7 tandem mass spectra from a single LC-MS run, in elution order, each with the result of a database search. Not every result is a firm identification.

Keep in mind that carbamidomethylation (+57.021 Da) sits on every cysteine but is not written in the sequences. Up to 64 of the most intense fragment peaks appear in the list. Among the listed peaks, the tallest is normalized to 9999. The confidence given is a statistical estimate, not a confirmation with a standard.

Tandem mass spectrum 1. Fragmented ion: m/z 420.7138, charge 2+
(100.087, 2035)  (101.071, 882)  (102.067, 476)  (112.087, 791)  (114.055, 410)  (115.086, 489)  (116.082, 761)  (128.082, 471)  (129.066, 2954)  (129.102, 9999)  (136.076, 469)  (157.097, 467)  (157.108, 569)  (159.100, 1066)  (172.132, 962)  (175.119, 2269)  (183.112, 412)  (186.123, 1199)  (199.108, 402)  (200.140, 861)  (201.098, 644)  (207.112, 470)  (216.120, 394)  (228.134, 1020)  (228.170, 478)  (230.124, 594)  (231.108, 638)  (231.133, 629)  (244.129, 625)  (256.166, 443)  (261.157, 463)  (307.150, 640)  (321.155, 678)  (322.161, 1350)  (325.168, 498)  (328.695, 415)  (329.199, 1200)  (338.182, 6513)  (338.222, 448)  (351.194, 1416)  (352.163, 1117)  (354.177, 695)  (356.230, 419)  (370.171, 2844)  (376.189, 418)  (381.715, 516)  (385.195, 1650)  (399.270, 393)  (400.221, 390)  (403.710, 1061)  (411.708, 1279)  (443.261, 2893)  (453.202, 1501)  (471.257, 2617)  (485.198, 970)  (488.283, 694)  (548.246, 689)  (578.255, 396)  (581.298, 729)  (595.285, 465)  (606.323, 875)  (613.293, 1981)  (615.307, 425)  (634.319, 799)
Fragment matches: -
Call: not identified

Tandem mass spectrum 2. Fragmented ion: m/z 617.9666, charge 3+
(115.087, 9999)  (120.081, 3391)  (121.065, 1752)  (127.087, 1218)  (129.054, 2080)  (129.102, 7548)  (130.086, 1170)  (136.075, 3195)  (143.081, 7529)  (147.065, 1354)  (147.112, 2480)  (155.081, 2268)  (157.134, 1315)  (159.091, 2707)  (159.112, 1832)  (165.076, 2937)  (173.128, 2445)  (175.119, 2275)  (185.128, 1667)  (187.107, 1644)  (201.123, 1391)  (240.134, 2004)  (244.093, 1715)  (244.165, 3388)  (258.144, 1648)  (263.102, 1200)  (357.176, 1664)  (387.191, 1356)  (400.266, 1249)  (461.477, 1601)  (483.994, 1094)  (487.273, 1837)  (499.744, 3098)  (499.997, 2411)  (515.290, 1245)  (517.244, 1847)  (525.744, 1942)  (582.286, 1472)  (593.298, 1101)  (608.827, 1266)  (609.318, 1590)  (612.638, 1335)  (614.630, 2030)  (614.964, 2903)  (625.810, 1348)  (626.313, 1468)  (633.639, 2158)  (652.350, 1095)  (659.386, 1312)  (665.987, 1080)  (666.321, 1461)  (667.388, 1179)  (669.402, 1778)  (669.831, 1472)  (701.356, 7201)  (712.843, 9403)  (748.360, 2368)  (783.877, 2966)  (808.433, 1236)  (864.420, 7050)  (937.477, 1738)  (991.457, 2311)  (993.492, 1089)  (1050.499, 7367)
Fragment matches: -
Call: not identified

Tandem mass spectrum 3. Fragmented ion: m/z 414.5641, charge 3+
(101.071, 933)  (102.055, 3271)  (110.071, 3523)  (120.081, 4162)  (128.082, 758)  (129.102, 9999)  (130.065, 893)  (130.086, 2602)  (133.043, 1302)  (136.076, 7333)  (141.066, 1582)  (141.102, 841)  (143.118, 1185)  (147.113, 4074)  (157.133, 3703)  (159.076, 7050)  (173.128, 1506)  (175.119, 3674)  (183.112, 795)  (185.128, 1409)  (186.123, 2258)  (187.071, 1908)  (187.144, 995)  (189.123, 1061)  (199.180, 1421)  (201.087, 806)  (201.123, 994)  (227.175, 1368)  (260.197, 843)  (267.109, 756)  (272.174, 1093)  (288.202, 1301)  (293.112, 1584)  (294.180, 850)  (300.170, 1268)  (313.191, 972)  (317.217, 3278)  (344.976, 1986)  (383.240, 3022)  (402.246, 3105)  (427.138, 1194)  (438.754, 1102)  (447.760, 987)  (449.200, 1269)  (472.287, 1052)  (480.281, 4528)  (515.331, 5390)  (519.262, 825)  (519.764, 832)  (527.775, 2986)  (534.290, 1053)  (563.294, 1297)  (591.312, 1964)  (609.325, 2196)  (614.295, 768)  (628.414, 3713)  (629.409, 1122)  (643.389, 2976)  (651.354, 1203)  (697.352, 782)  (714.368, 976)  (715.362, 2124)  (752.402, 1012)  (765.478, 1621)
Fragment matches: 147.113 y1 +K, 260.197 y2 +L, 317.217 y3 +G, 480.281 y4 +Y, 609.325 y5 +E, 534.290 b4, 129.102 y1-H2O, 130.086 y1-NH3, 591.312 y5-H2O, 449.200 int(VEYG), 102.055 immonium E, 136.076 immonium Y
Call: LKYEVEYGLK, probability 0.98
Precursor mass error: +0.1 ppm | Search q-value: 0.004

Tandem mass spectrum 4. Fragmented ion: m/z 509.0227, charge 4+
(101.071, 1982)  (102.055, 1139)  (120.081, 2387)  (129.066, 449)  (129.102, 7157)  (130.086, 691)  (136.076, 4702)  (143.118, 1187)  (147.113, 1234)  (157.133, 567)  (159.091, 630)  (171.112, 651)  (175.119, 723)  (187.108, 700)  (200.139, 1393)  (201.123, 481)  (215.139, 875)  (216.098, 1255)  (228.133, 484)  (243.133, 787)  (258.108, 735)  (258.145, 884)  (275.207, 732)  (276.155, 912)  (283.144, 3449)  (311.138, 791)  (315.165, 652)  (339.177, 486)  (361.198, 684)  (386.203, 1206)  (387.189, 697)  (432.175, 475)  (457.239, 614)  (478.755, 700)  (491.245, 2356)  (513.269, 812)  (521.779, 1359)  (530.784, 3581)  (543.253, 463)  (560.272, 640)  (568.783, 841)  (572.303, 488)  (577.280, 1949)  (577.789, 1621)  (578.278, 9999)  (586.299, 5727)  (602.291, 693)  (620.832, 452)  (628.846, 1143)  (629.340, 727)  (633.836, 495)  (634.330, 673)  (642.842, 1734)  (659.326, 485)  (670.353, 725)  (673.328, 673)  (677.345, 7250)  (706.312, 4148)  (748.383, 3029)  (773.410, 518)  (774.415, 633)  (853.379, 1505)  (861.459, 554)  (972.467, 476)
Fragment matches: -
Call: none found

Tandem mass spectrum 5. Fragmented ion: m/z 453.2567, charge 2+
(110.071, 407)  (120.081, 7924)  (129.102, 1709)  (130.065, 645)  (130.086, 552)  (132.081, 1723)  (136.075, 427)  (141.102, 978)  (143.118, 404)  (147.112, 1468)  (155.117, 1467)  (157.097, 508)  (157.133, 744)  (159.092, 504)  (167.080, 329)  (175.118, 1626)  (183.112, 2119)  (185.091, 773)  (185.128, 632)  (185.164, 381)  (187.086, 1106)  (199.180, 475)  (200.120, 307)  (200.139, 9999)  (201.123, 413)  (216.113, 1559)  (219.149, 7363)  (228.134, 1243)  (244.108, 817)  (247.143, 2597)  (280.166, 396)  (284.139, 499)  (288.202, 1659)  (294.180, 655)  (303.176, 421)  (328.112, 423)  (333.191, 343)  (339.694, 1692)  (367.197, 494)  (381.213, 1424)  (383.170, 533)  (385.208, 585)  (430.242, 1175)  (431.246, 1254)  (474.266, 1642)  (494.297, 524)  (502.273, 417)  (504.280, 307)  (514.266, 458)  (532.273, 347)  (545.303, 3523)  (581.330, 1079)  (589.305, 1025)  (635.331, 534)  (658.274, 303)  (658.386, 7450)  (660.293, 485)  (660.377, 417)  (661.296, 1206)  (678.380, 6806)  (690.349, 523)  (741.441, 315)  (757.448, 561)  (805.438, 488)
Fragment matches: 147.112 y1 +K, 294.180 y2 +F, 381.213 y3 +S, 494.297 y4 +I, 581.330 y5 +S, 678.380 y6 +P, 339.694 y6 2+, 228.134 b2 +NI, 129.102 y1-H2O, 130.086 y1-NH3, 200.139 a2, 385.208 int(PSIS), 532.273 int(PSISF), 120.081 immonium F
Call: NIPSISFK, probability 0.95
Precursor mass error: -3.3 ppm | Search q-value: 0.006 | Protein match: Serine aminopeptidase S33 domain-containing protein (AXG93_673s1440, A0A176WIL4) | Protein positions: 347-354

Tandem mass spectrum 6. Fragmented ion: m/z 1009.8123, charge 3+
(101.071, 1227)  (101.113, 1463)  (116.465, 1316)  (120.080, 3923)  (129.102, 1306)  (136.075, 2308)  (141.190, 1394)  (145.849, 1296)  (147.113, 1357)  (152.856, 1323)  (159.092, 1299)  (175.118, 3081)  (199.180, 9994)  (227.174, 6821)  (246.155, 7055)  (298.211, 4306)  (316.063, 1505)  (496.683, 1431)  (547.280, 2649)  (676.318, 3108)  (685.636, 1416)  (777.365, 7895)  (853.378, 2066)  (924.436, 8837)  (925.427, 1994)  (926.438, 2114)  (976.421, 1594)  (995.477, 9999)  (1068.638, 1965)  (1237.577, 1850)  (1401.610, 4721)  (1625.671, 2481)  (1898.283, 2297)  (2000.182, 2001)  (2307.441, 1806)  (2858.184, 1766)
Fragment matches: 175.118 y1 +R, 246.155 y2 +A, 547.280 y5 +SVD, 676.318 y6 +E, 777.365 y7 +T, 924.436 y8 +F, 995.477 y9 +A, 227.174 b2 +LI, 298.211 b3 +A, 199.180 a2, 120.080 immonium F, 136.075 immonium Y
Call: LIAFYDDNHISIDGDTEIAFTESVDAR, probability 0.90
Precursor mass error: +0.2 ppm | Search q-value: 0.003 | Protein match: transketolase (AXG93_3340s1130, A0A176VV86) | Protein positions: 392-418

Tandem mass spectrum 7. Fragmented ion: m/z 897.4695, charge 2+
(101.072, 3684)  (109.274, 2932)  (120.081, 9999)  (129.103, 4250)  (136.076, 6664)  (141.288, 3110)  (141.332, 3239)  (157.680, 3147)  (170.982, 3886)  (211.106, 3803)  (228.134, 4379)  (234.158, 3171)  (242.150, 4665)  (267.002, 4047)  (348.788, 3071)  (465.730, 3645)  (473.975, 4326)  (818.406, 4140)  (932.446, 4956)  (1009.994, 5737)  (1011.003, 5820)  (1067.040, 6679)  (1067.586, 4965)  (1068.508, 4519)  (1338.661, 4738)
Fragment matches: -
Call: no peptide assigned

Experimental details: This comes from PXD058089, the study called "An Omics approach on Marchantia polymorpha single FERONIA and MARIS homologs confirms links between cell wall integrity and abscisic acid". Species sampled: Marchantia polymorpha. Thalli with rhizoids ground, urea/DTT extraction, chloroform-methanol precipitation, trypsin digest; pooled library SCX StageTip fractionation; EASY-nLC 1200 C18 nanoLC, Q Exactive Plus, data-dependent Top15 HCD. The protease here was trypsin. Acquired on Q Exactive Plus with HCD.